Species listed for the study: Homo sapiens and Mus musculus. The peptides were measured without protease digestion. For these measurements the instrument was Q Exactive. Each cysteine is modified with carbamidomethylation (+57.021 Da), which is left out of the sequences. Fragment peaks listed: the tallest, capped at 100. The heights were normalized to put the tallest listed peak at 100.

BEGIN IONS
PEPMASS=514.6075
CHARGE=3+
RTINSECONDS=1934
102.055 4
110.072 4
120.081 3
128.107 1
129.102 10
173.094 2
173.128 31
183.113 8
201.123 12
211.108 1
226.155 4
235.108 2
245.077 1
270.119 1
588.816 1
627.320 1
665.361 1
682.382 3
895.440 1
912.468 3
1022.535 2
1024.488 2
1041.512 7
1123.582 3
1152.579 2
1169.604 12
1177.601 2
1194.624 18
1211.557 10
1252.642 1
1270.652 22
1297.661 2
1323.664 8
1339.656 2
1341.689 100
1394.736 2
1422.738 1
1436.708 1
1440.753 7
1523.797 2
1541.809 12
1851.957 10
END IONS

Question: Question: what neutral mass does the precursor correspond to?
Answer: 1540.801 Da, calculated as (m/z − 1.00728) × 3.

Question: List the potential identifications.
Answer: TVATKETEGFRRF (0.99)

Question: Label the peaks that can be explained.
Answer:
682.382 → y5
912.468 → y7
1041.512 → y8
1169.604 → y9
1270.652 → y10
1341.689 → y11
1440.753 → y12
201.123 → b2
895.440 → y7-NH3
1024.488 → y8-NH3
1152.579 → y9-NH3
1252.642 → y10-H2O
627.320 → y10-NH3²⁺
1422.738 → y12-H2O
183.113 → b2-H2O
173.128 → a2
1541.809 → precursor
173.094 → int(AT)
102.055 → immonium E
120.081 → immonium F

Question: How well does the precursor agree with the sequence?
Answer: Taking 514.6072 as the calculated m/z, the error equals +0.6 ppm.

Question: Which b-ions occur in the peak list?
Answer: b2.

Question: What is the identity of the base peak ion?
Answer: m/z 1341.689 is assigned as y11, that is, the last 11 residues (ATKETEGFRRF), charge 1+.